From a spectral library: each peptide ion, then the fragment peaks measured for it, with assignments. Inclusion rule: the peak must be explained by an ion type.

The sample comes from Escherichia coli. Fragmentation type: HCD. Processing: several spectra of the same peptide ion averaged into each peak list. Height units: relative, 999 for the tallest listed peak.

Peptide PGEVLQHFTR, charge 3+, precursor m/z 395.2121
84.045 327 imm(E-H2O)
86.098 999 imm(L/I)
101.072 336 imm(Q)
102.056 72 imm(E)
110.072 793 imm(H)
112.088 46 imm(R-NH3)
120.082 227 imm(F)
127.088 170 a2
155.082 254 b2
158.094 50 y1-NH3
159.077 182 GE-CO internal
175.120 360 y1
185.166 144 VL-CO internal
187.072 529 GE internal
201.125 141 EV-CO internal
211.109 26 EV-H2O internal
213.161 70 VL internal
221.129 26 FT-CO internal
229.120 77 EV internal
242.151 81 LQ internal
249.125 30 FT internal
256.131 35 a3
257.141 39 HF-CO internal
259.142 43 y2-NH3
268.131 30 GEV-H2O internal
276.168 264 y2
280.652 335 y4^2
284.126 331 b3
285.134 108 HF internal
286.141 474 GEV internal
335.676 139 y5-H2O^2
336.170 183 y5-NH3^2
341.221 32 VLQ internal
344.682 39 y5^2
355.200 134 a4
379.210 49 LQH internal
381.206 36 b7^2
383.195 370 b4
389.539 57 precursor-NH3^3
399.226 69 GEVL internal
401.225 192 y6^2
406.212 47 y3-NH3
423.237 703 y3
442.246 54 y7-NH3^2
450.759 169 y7^2
468.285 87 a5
478.270 33 b5-H2O
496.280 104 b5
506.276 63 y8-H2O^2
515.282 46 y8^2
526.276 27 LQHF internal
534.785 29 y9-H2O^2
535.280 58 y9-NH3^2
543.272 63 y4-NH3
543.791 291 y9^2
560.297 874 y4
624.339 45 b6
670.346 52 y5-H2O
671.330 203 y5-NH3
688.356 547 y5
784.414 81 y6-NH3
801.441 432 y6
883.484 35 y7-NH3
900.510 128 y7
Probability: 0.99

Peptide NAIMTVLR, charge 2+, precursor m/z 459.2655
72.081 74 imm(V)
86.097 999 imm(L/I)
87.056 102 a1
104.053 168 imm(M)
157.133 86 AI-CO internal
158.092 705 a2
169.061 23 b2-NH3
175.119 229 y1
185.128 33 AI internal
186.087 496 b2
201.123 19 TV internal
205.098 21 MT-CO internal
217.137 55 IM-CO internal
233.095 17 MT internal
245.132 17 IM internal
271.176 80 a3
281.160 41 b3-H2O
282.145 60 b3-NH3
288.203 47 y2
299.171 231 b3
314.153 31 MTV-H2O internal
332.164 22 MTV internal
346.179 13 IMT internal
370.245 18 y3-NH3
387.271 59 y3
488.319 250 y4
619.359 384 y5
732.443 108 y6
Probability: 0.99

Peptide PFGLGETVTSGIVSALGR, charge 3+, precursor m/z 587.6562
158.092 123 y1-NH3
175.119 442 y1
217.135 49 a2
228.134 181 GLG internal
232.140 999 y2
242.150 38 ALG internal
300.156 60 LGE internal
345.224 68 y3
357.175 49 GLGE internal
375.200 40 FGLG internal
416.262 122 y4
503.294 371 y5
601.302 44 b6
602.363 501 y6
684.335 133 b7-H2O
702.346 136 b7
715.446 45 y7
750.409 42 y16-NH3^2
772.465 176 y8
960.547 106 y10
1028.514 39 b11-H2O
Probability: 0.99